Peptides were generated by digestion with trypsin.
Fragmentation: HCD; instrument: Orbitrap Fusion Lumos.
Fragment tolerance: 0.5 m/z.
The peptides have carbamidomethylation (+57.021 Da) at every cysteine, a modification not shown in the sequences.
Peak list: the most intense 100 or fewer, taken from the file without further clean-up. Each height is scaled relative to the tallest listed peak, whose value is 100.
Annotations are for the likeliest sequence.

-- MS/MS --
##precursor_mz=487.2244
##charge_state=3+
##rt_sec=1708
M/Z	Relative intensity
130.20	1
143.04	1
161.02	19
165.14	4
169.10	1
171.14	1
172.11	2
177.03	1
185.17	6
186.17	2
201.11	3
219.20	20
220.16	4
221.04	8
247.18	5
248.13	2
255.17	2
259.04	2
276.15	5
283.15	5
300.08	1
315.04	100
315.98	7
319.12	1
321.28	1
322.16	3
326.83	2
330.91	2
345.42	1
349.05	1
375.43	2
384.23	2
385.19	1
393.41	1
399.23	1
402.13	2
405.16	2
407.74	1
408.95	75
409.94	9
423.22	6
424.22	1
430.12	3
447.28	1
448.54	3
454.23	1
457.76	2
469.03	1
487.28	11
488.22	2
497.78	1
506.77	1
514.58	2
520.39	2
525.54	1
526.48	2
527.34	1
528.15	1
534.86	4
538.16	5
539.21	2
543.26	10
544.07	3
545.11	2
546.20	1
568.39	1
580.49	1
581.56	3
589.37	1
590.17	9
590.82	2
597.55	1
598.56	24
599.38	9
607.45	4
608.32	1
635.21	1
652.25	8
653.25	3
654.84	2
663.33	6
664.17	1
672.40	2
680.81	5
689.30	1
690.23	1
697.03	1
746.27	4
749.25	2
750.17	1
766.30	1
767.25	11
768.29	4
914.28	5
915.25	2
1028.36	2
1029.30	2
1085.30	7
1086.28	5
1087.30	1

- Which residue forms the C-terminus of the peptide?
  That is arginine (R).

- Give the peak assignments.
  185.17 y1; 219.20 a2; 247.18 b2; 322.16 y2; 326.83 y5²⁺; 384.23 y6²⁺; 423.22 y3; 424.22 y3 isotope; 457.76 y7²⁺; 538.16 y4; 539.21 y4 isotope; 543.26 y9²⁺; 598.56 y10-H2O²⁺ or y10-NH3²⁺; 607.45 y10²⁺; 652.25 y5; 653.25 y5 isotope; 680.81 y11²⁺; 767.25 y6; 768.29 y6 isotope; 914.28 y7; 915.25 y7 isotope; 1028.36 y8; 1029.30 y8 isotope; 1085.30 y9; 1086.28 y9 isotope

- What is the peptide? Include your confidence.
  VFQGNFDNDTHR[+10.0083]
Posterior probability: 0.99
Alternatives: none